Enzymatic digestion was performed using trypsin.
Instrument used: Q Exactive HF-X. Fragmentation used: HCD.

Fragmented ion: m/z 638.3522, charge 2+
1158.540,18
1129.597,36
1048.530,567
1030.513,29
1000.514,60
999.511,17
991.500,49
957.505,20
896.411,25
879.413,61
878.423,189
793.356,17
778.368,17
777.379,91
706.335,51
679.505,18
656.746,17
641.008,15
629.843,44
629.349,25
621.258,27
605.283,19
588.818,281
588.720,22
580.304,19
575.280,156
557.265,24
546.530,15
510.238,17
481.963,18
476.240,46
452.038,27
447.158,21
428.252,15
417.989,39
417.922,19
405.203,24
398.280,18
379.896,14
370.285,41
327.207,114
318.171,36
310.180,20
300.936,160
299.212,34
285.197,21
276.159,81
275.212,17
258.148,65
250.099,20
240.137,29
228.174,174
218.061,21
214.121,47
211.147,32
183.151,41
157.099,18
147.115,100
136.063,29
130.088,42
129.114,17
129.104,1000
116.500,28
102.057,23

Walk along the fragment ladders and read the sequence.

Precursor: m/z 638.3522; charge: 2+; neutral mass: 1274.690 Da.

Stepping through the y ions from the C-terminus, beginning from water plus a proton (19.018):
y1 147.115: +128.097 = K
y2 276.159: +129.044 = E
y3 405.203: +129.044 = E
y4 476.240: +71.037 = A
y5 605.283: +129.043 = E
y6 706.335: +101.052 = T
y7 777.379: +71.044 = A
y8 878.423: +101.044 = T
y9 991.500: +113.077 = L/I
y10 1048.530: +57.030 = G
MH+ minus the last y ion: 227.17 = a gap that could be K + V

b series (read from the N-terminus; start 1.007, a proton):
b2 228.174: +227.167 = a gap that could be K + V
b3 285.197: +57.023 = G
b4 398.280: +113.083 = L/I
b 1129.597: +731.317 = a gap, left open
Gap from the last b ion to MH+ - H2O: 128.09 = K

Together the steps give <227.167>GLTATEAEEK, with each open stretch written as its mass. L = Leu or Ile.

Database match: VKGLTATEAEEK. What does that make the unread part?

Gap 227.167 -> VK (227.163)
Its calculated mass is 1274.672 Da, and the precursor gives 1274.690.

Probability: 99%
Peaks accounted for: y1 = 147.115, y2 = 276.159, y3 = 405.203, y4 = 476.240, y5 = 605.283, y6 = 706.335, y7 = 777.379, y8 = 878.423, y9 = 991.500, y10 = 1048.530, y11²⁺ = 588.818, b2 = 228.174, b3 = 285.197, b4 = 398.280, b11 = 1129.597, y1-H2O = 129.104, y1-NH3 = 130.088, y2-H2O = 258.148, y10-H2O = 1030.513, y11-NH3²⁺ = 580.304, b2-NH3 = 211.147, b7-H2O²⁺ = 327.207, a4 = 370.285, precursor-H2O²⁺ = 629.349, precursor-NH3²⁺ = 629.843, KGL internal = 299.212, immonium E = 102.057